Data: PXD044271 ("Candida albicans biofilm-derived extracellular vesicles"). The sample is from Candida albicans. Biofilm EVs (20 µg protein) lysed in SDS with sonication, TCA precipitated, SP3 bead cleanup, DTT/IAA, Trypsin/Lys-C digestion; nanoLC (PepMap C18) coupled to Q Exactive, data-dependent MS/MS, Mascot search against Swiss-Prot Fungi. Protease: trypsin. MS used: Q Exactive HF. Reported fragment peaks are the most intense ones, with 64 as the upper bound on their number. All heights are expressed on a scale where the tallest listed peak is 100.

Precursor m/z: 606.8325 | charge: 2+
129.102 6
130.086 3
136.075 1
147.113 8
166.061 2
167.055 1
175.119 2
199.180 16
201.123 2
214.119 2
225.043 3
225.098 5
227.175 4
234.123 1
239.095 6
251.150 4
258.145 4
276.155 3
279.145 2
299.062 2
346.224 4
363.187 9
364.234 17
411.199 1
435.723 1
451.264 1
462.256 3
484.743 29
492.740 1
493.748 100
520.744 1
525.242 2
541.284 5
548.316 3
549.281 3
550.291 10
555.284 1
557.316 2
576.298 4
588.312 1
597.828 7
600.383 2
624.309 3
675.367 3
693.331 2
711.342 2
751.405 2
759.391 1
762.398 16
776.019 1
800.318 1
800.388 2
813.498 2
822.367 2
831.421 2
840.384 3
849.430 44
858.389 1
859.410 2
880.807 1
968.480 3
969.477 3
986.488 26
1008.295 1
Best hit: IIHSSVNVSEK (99%)
Chemical formula: C52H89N15O18
Monoisotopic mass: 1211.6510 Da
Precursor error: -0.5 ppm
Bond coverage: 10 of 10
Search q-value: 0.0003
Protein: Kexin (KEX2, A0A1D8PEG3)
Location: 533-543
Observed mass: 1211.650 Da
Interpreted peaks:
m/z 147.113: y1 +K
m/z 276.155: y2 +E
m/z 363.187: y3 +S
m/z 462.256: y4 +V
m/z 576.298: y5 +N
m/z 675.367: y6 +V
m/z 762.398: y7 +S
m/z 849.430: y8 +S
m/z 986.488: y9 +H
m/z 493.748: y9++
m/z 550.291: y10++ +I
m/z 227.175: b2 +II
m/z 364.234: b3 +H
m/z 451.264: b4 +S
m/z 751.405: b7 +SVN
m/z 129.102: y1-H2O
m/z 130.086: y1-NH3
m/z 258.145: y2-H2O
m/z 831.421: y8-H2O
m/z 968.480: y9-H2O
m/z 484.743: y9-H2O++
m/z 541.284: y10-H2O++
m/z 346.224: b3-H2O
m/z 199.180: a2
m/z 597.828: precursor-H2O++
m/z 214.119: internal VN
m/z 225.098: internal HS
m/z 251.150: internal IH
m/z 411.199: internal HSSV
m/z 969.477: y9-H2O isotope